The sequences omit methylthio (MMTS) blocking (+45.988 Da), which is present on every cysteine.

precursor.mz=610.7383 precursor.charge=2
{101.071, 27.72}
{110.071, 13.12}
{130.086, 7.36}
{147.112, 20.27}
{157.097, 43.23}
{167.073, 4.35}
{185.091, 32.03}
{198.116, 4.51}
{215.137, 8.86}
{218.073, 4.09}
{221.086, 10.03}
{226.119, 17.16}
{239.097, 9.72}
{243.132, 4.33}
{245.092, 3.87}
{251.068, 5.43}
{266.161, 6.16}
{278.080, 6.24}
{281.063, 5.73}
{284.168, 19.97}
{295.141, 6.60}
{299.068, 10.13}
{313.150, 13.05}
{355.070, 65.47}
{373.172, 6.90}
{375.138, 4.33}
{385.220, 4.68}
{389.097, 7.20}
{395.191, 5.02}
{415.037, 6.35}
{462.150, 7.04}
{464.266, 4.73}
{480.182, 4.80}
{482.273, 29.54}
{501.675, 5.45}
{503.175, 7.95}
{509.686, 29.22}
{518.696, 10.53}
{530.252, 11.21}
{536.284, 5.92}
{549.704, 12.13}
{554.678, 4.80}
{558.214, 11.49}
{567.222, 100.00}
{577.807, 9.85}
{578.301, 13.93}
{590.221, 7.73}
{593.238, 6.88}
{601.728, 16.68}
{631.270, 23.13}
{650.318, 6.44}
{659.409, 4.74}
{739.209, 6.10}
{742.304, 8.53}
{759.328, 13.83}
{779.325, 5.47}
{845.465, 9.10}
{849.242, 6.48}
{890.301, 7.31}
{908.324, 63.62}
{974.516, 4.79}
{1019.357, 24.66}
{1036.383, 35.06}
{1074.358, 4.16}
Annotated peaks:
- 101.071: Q immonium
- 110.071: H immonium
- 130.086: y1-NH3+
- 147.112: y1+
- 157.097: a2+
- 185.091: b2+
- 226.119: int PQ
- 266.161: y2-H2O+
- 284.168: y2+
- 295.141: b3-H2O+
- 313.150: b3+
- 385.220: y3+
- 462.150: b4+
- 464.266: y4-H2O+
- 482.273: y4+
- 503.175: int PQCQ
- 509.686: y8-H2O++
- 518.696: y8++
- 558.214: y9-H2O++
- 567.222: y9++
- 601.728: precursor-H2O++
- 631.270: y5+
- 739.209: b6+
- 742.304: y6-NH3+
- 759.328: y6+
- 908.324: y7+
- 1019.357: y8-NH3+
- 1036.383: y8+
- 1074.358: b9+
Possible identities:
1. SPQCQCPTHK (99%)
Mods: only the fixed ones
Molecular formula: C47H77N15O15S4
Intensity explained: 67%
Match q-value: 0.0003
Protein: TIL domain-containing protein (HPBE_LOCUS9920, A0A183FQC2)
Position in protein: 29-38
Taxon: Heligmosomoides polygyrus
Observed mass: 1219.462 Da

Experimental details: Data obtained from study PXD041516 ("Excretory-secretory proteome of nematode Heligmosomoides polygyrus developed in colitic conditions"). Species of origin: Heligmosomoides polygyrus bakeri. Conditions of this sample: material: excretory-secretory products; time: L4 stage (6 days post infection). Enzyme: trypsin. Measurements were performed with LTQ Orbitrap Elite as the instrument.